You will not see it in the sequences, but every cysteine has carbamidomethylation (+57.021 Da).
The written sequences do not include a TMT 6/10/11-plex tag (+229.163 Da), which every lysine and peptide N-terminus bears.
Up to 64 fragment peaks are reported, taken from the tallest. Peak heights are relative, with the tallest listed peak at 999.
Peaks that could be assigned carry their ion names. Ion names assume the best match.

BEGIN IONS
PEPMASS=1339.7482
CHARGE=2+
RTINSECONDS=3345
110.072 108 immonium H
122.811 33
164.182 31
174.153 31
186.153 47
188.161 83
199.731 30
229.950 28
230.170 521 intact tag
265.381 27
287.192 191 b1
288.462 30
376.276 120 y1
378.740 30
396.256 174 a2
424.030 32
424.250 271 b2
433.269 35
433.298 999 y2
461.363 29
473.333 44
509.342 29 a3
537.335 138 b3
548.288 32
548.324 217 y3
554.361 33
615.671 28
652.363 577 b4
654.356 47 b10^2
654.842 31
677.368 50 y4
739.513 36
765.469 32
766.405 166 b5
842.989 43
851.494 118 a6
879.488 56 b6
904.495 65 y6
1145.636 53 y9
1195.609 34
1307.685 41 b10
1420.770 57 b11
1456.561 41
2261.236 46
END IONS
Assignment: GHLDNISNNLLIGAINIEN(deam)GK (near certain, 99%)
Mods: deamidation on N19
Molecular formula: C111[13C]8H198N30[15N]2O37
Calculated monoisotopic mass: 2677.4805 Da
Precursor error: +0.5 ppm
Explained intensity: 82%
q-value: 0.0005
Protein: Aconitate hydratase, mitochondrial (Aco2, Q99KI0)
Taxon: Mus musculus
Observed mass: 2677.482 Da
Residues whose order the peaks leave open: S7-L10, G13-I15, N16-I17

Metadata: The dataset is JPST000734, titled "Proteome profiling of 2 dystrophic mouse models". Organism(s): Mus musculus. Sample conditions: strain: C57BL/6 background; material: tibialis anterior muscle; health: mixed: healthy and Duchenne muscular dystrophy models; time: 16 weeks of age; multiplexed genotypes: wild type, mdx, mdx52 (3 mice each); fraction: IEF fraction 53. Proteins were cut into peptides with trypsin. Recorded with HCD fragmentation (instrument: Q Exactive).